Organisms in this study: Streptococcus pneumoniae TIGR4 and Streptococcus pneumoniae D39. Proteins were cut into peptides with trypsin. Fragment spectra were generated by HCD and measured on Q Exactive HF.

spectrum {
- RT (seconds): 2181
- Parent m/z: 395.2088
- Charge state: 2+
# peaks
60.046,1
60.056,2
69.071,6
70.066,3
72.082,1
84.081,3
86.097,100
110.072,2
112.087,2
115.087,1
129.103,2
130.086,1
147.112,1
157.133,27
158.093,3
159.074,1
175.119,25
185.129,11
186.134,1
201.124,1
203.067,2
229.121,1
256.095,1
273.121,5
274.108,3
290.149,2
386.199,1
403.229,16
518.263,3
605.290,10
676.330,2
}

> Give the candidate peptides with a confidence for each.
{"IASDIDR": "99%"}

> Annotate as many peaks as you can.
60.046 imm. S, 86.097 imm. L/I, 112.087 imm. R-NH3, 157.133 a2, 158.093 y1-NH3, 175.119 y1, 185.129 b2, 186.134 b2 isotope, 203.067 int(SD), 273.121 y2-NH3, 290.149 y2, 386.199 precursor-H2O++, 403.229 y3, 518.263 y4, 605.290 y5, 676.330 y6